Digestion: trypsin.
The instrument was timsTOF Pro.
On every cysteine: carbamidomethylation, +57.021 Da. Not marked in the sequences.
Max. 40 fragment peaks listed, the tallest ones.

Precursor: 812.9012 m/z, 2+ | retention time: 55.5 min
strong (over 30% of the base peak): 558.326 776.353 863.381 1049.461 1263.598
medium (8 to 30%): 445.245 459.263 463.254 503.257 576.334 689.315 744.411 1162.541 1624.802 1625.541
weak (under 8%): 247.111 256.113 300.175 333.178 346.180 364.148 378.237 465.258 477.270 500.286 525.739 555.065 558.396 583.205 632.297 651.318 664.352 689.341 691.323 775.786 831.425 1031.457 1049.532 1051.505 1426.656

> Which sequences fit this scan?
VVYTIWSSGEPSGSR
ID confidence: 99%

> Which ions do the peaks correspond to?
445.245 is b4-H2O, 463.254 is b4, 477.270 is int(VYTI), 503.257 is y5, 558.326 is b5-H2O, 576.334 is b5, 632.297 is y6, 689.315 is y7, 744.411 is b6-H2O, 776.353 is y8, 831.425 is b7-H2O, 863.381 is y9, 1031.457 is y10-H2O, 1049.461 is y10, 1162.541 is y11, 1263.598 is y12, 1426.656 is y13